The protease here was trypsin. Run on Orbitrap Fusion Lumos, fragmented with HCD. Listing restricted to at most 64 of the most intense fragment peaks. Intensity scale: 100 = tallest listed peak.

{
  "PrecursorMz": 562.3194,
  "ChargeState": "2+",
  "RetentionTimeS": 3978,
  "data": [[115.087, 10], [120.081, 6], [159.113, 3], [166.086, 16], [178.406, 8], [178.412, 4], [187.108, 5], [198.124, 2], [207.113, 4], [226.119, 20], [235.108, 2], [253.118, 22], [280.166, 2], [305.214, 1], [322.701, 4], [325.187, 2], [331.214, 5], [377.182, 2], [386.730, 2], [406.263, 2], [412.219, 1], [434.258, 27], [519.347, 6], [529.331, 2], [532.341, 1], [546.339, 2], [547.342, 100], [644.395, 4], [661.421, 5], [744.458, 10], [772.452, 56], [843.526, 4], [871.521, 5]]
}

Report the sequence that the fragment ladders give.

The 2+ precursor at m/z 562.3194 corresponds to a neutral mass of 1122.624 Da.

b series, read from the N-terminus, starting from a proton (1.007):
b1 434.258: +433.251 = E with the terminal +304.21
b2 547.342: +113.084 = L/I
b3 644.395: +97.053 = P
b4 772.452: +128.057 = Q
b5 871.521: +99.069 = V
The last b ion falls 234.10 short of MH+ minus water, which corresponds to maybe A + Y, or F + S, or H + P; order not shown

Sequence with mass gaps: [TMTpro]-ELPQV<234.10>. L is written for L/I.

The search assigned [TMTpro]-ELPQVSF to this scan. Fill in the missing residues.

SF weighs 234.100, for the gap of 234.10.
Calculated mass 1122.625 Da; observed 1122.624 Da.

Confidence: confident
Annotation:
120.081 → imm. F
159.113 → int(VS-CO)
166.086 → y1
187.108 → int(VS)
198.124 → int(PQ-CO)
226.119 → int(PQ)
235.108 → y2-H2O
253.118 → y2
305.214 → tag ion
325.187 → int(PQV)
406.263 → a1
412.219 → int(PQVS)
434.258 → b1
519.347 → a2
529.331 → b2-H2O
547.342 → b2
644.395 → b3
744.458 → a4
772.452 → b4
843.526 → a5
871.521 → b5